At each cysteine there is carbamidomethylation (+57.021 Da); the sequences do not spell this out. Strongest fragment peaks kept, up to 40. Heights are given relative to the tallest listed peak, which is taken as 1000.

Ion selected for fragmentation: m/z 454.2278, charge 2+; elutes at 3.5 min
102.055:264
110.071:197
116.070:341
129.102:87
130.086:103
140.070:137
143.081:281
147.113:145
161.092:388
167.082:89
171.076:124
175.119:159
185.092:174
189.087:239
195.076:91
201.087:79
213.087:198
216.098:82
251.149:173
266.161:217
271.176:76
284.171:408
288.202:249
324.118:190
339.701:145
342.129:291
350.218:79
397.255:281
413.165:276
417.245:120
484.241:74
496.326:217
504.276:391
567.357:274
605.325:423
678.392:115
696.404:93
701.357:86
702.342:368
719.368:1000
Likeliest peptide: STNTSELR (confident)
Mass error: +0.4 ppm; Intensity explained: 45%; Bonds covered: 6 of 7; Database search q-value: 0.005
Fragment matches:
ion	m/z
E immonium	102.055
a2	161.092
b2-H2O	171.076
y1	175.119
b2	189.087
internal TN	216.098
y2-NH3	271.176
y2	288.202
y3	417.245
y4	504.276
y5	605.325
y6-H2O	701.357
y6-NH3	702.342
y6	719.368

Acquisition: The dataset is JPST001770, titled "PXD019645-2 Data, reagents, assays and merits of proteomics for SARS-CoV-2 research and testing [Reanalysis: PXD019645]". Digestion enzyme: trypsin. Mass spectrometer used: Orbitrap Fusion Lumos.